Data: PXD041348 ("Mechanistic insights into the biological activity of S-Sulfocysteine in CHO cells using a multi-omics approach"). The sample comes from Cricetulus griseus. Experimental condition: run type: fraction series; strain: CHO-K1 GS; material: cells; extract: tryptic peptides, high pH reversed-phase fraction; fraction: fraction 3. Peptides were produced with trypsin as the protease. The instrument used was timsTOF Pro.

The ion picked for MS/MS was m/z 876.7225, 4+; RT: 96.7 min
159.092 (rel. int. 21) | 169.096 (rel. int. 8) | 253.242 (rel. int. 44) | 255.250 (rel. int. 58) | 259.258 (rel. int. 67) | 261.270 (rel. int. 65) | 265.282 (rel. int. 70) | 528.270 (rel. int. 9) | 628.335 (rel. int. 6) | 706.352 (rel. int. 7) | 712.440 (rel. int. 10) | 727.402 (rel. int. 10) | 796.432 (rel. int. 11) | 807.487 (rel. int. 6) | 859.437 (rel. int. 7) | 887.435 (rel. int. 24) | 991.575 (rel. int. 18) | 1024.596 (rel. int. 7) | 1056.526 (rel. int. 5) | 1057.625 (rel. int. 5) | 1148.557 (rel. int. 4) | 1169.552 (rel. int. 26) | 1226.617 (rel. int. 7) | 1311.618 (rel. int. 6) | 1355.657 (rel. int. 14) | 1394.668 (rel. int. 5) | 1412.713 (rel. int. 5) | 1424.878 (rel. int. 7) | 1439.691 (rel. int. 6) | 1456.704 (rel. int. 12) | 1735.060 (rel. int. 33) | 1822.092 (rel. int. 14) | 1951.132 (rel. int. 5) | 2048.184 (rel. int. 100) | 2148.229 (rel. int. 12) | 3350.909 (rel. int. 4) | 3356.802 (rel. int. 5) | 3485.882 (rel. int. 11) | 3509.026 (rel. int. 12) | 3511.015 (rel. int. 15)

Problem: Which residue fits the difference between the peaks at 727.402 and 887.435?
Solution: That is a gap of 160.033, so it matches cysteine (C) with carbamidomethylation (residue mass 160.031).

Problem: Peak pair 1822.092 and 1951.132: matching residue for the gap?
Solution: The residue mass of glutamate (E) is 129.043, which matches the gap of 129.040.

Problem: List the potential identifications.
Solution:
1. [TMTpro]-HGEVC[Carbamidomethyl]PANWTPESPTIK[TMTpro]PSPTASK[TMTpro], 99%

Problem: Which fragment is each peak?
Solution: [(807.487, "y5"), (991.575, "y7 +PS"), (712.440, "y8^2 +K[TMTpro]"), (1735.060, "y11 +PTI"), (1822.092, "y12 +S"), (1951.132, "y13 +E"), (2048.184, "y14 +P"), (1024.596, "y14^2"), (628.335, "b3 +[TMTpro]-HGE"), (727.402, "b4 +V"), (887.435, "b5 +C[Carbamidomethyl]"), (528.270, "b7^2 +PA"), (1355.657, "b9 +NW"), (1456.704, "b10 +T"), (859.437, "a5"), (169.096, "int(PA)"), (159.092, "W immonium")]